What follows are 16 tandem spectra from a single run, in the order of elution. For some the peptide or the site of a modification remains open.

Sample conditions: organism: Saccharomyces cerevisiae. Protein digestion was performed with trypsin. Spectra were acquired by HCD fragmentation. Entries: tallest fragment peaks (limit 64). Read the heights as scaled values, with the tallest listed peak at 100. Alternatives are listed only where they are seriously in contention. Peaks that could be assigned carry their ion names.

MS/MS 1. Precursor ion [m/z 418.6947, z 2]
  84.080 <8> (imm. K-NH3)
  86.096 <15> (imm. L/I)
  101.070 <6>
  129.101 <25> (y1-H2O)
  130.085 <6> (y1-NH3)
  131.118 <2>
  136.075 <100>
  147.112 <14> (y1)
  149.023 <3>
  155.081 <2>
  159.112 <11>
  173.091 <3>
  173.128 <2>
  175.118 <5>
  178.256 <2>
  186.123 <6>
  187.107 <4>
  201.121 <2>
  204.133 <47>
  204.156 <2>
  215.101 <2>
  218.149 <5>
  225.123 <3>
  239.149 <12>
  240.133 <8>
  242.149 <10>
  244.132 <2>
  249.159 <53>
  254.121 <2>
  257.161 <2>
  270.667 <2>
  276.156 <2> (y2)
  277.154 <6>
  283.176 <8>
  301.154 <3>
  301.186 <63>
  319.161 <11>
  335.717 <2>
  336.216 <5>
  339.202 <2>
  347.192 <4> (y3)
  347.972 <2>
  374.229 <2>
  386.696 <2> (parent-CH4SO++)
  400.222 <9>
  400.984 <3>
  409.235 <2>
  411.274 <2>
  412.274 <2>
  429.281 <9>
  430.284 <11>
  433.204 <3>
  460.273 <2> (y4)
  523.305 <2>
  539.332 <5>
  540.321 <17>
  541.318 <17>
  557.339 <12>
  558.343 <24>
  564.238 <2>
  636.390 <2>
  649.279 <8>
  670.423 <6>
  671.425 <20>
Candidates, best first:
1. M[+15.9949]NDIAEK (probable, 90%)
Elemental formula: C33H57N9O14S | Precursor neutral mass: 835.375 Da

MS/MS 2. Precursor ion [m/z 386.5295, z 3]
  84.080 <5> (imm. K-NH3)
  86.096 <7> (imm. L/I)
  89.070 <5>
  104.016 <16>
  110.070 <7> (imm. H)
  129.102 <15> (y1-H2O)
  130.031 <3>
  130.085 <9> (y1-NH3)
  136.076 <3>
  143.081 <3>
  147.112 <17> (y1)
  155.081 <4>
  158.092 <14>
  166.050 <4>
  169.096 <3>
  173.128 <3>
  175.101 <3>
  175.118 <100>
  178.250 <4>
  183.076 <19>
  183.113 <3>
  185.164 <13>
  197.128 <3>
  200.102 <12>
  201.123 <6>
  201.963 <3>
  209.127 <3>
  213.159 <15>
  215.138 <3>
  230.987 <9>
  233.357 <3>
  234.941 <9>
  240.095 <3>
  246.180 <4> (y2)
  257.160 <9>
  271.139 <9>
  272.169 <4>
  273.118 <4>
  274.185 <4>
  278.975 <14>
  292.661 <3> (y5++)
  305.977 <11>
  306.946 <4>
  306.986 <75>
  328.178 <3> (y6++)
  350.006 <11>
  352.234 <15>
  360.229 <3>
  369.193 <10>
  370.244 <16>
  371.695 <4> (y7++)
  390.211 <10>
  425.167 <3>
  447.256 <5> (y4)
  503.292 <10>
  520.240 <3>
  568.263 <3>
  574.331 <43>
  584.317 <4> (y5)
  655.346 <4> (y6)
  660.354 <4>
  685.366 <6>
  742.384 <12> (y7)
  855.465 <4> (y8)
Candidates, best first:
1. C[+71.0371]QISAHSNVK (probable, 90%)
Precursor neutral mass: 1156.567 Da

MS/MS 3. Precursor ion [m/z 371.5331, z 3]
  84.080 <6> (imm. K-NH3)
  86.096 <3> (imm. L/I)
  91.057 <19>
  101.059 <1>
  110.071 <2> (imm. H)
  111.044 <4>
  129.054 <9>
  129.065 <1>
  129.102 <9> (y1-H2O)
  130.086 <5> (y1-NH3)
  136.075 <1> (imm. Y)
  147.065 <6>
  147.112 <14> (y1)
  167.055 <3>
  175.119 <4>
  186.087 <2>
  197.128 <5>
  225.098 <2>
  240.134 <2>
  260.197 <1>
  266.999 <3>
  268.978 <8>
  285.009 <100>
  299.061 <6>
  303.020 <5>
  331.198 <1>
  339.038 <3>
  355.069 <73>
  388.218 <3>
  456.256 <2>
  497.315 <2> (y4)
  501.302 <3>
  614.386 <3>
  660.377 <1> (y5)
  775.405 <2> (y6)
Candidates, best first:
1. ISHDYPRPK (probable, 90%)
Elemental formula: C50H77N15O14 | Precursor neutral mass: 1111.577 Da

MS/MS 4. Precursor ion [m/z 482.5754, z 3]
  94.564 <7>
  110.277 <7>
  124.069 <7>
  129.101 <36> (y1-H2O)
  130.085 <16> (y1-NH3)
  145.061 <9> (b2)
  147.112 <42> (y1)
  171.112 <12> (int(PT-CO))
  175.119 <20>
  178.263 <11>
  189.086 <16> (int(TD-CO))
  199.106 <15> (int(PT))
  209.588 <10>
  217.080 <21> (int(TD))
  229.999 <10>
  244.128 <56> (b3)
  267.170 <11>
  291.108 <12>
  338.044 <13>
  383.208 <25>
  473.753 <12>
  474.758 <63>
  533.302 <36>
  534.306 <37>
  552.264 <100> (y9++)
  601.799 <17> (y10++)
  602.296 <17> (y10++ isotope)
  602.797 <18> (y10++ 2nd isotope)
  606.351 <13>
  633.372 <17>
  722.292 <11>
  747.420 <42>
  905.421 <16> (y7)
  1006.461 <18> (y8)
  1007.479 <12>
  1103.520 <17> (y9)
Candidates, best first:
1. SGVVPTDEQKEEK (confident, 99%)
Elemental formula: C60H100N16O25 | Precursor neutral mass: 1444.704 Da

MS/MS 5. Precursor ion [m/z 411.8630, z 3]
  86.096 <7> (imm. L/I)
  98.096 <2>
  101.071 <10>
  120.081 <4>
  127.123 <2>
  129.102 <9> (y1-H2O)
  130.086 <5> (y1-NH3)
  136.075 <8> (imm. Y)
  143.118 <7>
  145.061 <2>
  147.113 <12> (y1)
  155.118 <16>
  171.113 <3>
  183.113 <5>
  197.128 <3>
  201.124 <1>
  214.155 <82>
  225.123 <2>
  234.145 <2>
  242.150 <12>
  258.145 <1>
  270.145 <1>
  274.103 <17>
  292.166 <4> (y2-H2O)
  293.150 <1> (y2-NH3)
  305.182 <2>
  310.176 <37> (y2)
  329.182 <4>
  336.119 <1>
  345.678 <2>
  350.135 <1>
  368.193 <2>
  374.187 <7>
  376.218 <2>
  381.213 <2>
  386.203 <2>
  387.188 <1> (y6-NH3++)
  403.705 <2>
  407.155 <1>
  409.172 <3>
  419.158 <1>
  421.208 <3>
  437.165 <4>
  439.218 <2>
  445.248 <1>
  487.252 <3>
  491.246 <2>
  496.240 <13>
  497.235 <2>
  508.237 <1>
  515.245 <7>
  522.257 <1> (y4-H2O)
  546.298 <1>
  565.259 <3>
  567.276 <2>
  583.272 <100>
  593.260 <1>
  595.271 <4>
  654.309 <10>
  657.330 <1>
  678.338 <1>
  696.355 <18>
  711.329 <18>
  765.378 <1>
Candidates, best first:
1. EENAHLETYK (possible, 50%)
2. EENAHLTEYK (unlikely, 5%)
The peaks leave doubt about the order of one residue pair.
Precursor neutral mass: 1232.567 Da

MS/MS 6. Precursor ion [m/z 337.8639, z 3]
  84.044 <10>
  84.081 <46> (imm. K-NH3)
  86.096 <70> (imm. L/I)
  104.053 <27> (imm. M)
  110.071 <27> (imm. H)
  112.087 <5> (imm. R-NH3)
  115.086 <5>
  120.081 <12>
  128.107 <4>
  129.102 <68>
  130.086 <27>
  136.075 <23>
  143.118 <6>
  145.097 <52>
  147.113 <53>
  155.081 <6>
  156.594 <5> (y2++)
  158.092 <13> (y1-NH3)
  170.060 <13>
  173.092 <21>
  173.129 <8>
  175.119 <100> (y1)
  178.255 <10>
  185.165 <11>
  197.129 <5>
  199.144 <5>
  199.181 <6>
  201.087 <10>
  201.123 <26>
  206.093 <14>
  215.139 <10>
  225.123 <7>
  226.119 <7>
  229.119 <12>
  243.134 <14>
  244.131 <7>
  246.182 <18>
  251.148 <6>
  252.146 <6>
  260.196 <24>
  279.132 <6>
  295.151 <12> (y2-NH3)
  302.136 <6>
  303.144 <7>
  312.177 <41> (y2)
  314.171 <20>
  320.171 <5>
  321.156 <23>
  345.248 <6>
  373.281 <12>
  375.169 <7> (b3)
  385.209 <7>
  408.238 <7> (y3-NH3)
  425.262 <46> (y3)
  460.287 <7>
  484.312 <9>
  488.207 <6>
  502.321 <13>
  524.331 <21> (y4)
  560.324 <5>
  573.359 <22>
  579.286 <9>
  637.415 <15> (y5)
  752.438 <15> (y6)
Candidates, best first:
1. MKDLVIHR (confident, 98%)
Elemental formula: C44H78N14O11S | Precursor neutral mass: 1010.570 Da

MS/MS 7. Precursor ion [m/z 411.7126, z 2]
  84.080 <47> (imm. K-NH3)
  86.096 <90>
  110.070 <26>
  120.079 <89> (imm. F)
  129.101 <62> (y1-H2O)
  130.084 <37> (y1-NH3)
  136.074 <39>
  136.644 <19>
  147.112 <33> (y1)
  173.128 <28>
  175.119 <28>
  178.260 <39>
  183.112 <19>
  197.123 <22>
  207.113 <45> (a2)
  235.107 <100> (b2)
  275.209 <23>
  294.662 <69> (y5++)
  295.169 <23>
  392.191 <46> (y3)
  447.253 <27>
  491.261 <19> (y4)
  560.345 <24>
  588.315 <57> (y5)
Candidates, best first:
1. FSPVC[+71.0371]AK (probable, 90%)
Precursor neutral mass: 821.411 Da

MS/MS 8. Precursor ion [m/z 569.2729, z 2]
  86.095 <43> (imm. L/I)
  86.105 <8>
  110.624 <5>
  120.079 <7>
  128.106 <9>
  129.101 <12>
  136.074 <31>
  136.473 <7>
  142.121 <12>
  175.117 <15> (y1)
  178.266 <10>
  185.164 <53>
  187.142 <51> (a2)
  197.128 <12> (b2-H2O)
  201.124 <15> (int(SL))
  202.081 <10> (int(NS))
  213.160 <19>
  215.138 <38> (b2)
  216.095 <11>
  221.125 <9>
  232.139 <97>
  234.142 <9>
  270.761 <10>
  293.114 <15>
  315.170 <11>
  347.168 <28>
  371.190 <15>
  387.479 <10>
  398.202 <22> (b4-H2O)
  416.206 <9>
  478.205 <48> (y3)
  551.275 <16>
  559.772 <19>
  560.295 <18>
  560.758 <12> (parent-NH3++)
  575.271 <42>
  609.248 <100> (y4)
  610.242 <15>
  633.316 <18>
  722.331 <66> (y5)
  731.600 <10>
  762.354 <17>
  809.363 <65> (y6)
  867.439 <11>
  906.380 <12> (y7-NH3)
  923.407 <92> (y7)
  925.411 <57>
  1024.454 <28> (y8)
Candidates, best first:
1. LTNSLMEC[+71.0371]R (possible, 60%)
2. LTNLSMEC[+71.0371]R (unlikely, 15%)
The peaks leave doubt about the order of one residue pair.
Precursor neutral mass: 1136.531 Da

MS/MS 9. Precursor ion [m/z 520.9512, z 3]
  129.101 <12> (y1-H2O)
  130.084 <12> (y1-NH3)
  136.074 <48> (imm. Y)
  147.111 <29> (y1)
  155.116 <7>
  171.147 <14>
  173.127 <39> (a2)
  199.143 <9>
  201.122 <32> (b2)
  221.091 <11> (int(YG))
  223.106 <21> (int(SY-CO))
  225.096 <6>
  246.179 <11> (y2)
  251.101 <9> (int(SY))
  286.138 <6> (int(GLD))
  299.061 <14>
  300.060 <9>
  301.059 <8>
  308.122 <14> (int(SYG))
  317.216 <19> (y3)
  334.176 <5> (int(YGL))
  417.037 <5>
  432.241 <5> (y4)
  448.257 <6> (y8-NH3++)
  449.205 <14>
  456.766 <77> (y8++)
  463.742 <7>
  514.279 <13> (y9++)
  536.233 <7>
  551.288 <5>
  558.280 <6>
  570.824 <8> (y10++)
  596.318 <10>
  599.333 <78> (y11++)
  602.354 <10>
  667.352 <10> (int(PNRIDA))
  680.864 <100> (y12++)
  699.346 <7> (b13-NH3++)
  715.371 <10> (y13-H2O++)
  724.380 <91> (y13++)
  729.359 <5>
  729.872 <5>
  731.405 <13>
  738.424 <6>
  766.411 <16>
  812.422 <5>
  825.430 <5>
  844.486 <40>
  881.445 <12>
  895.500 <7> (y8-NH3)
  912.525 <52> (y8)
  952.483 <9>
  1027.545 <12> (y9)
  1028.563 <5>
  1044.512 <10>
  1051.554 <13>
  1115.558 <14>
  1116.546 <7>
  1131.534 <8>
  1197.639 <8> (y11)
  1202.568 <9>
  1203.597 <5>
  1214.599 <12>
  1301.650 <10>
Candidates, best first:
1. LSYGLDPNRIDAVK (confident, 99%)
Elemental formula: C69H113N19O22 | Precursor neutral mass: 1559.832 Da

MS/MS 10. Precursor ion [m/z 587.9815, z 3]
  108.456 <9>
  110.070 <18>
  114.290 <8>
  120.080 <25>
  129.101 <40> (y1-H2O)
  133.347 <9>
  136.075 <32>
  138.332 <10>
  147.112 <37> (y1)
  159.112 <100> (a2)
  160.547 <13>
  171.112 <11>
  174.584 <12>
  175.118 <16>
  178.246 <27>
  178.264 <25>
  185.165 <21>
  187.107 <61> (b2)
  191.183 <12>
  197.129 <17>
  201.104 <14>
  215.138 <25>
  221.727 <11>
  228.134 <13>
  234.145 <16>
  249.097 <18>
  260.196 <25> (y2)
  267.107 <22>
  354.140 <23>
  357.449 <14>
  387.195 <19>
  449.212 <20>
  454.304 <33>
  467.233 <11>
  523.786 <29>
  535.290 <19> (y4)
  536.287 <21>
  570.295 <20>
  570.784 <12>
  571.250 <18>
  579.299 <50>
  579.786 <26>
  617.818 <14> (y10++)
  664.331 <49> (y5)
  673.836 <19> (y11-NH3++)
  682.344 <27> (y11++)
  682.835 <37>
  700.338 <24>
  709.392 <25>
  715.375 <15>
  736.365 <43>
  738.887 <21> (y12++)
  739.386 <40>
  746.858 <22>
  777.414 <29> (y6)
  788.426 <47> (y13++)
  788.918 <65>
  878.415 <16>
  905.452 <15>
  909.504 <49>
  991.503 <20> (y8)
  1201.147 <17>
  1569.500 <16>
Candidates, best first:
1. SVVIEDKDVIETC[+71.0371]LK (probable, 90%)
Precursor neutral mass: 1760.923 Da

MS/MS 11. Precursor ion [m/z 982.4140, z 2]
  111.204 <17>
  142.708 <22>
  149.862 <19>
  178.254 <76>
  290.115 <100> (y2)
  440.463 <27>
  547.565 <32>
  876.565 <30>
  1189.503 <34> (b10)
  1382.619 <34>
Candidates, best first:
1. TDGKDEDLWEEQEVC[+71.0371]P (possible, 60%)
Precursor neutral mass: 1962.813 Da

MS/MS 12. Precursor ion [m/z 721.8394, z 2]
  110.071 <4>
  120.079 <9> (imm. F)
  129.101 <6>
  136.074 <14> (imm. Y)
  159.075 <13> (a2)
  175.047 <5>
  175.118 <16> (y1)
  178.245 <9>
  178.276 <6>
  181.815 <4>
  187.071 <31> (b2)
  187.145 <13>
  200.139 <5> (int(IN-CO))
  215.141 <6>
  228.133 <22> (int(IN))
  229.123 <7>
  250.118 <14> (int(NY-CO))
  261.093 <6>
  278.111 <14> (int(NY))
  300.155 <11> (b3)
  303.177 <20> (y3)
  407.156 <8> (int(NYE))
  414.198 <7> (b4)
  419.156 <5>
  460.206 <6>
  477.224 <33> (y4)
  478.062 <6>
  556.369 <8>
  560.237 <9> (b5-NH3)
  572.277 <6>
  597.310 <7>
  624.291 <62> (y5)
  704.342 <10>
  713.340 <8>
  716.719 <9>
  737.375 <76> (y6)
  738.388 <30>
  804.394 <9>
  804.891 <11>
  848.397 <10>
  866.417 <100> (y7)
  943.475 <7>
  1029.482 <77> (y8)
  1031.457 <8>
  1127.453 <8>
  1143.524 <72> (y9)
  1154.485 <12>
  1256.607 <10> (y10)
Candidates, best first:
1. GEINYELFC[+71.0371]GAR (probable, 90%)
Precursor neutral mass: 1441.664 Da

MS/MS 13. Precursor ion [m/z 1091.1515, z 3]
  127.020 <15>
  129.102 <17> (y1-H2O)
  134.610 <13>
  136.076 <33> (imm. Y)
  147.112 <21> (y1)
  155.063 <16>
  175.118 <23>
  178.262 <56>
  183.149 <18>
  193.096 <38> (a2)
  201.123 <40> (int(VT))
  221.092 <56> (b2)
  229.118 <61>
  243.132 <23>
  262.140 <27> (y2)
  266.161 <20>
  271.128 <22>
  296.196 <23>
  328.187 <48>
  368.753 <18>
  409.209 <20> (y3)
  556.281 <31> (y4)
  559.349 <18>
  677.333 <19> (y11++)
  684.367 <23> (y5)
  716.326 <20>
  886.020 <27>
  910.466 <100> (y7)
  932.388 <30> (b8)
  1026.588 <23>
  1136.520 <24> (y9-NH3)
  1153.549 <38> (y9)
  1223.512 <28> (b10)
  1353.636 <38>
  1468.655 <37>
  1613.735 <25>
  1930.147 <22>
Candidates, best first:
1. GYVTDMQHYQEM[+15.9949]YQQSINEPEKFFDK (probable, 90%)
Elemental formula: C145H207N35O48S2 | Precursor neutral mass: 3270.433 Da

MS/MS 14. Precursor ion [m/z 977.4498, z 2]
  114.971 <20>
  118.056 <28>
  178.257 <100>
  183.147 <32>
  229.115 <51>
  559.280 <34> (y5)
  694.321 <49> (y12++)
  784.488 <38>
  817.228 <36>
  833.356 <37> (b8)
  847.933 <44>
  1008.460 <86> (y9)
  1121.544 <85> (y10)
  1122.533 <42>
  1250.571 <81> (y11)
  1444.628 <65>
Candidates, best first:
1. SGFAFGHELGNMFAESPR (probable, 90%)
Elemental formula: C87H124N24O26S | Precursor neutral mass: 1952.885 Da

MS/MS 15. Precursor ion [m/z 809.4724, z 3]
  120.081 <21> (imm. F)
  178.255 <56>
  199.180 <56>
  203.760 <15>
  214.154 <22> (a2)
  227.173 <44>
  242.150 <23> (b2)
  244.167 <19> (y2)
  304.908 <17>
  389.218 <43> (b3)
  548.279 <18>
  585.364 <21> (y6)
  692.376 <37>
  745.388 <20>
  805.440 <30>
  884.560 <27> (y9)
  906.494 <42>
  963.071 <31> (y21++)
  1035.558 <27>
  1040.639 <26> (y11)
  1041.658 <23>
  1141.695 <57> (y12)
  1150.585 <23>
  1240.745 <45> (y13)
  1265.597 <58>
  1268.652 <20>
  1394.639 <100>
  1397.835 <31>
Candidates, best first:
1. QLFIGAEGTIGVVTGVSIVAAAKPK (probable, 90%)
Elemental formula: C111H188N28O32 | Precursor neutral mass: 2425.395 Da

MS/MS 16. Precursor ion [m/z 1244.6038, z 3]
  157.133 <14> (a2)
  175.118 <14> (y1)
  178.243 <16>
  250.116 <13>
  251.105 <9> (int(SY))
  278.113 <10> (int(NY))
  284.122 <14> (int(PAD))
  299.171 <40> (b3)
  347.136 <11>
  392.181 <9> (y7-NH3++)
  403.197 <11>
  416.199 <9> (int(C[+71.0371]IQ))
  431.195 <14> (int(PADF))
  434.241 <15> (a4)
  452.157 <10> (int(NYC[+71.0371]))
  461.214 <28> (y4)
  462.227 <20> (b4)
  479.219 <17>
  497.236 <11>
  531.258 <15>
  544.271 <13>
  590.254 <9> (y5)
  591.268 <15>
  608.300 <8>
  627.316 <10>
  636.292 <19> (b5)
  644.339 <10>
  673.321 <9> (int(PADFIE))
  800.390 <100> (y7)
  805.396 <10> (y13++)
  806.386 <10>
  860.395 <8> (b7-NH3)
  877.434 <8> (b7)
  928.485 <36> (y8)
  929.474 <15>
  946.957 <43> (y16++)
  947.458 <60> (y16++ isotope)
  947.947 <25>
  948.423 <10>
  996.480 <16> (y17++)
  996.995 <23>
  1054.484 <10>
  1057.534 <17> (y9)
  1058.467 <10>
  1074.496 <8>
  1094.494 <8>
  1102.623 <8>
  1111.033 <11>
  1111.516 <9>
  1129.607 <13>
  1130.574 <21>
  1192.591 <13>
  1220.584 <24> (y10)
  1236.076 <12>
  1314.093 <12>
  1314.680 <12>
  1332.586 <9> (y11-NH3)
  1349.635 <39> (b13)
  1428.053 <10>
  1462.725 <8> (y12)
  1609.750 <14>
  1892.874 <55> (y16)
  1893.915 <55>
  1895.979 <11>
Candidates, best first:
1. ALNYC[+71.0371]IQGTAGVSYIDVPADFIEYEKPLEGNDR (probable, 90%)
Precursor neutral mass: 3730.790 Da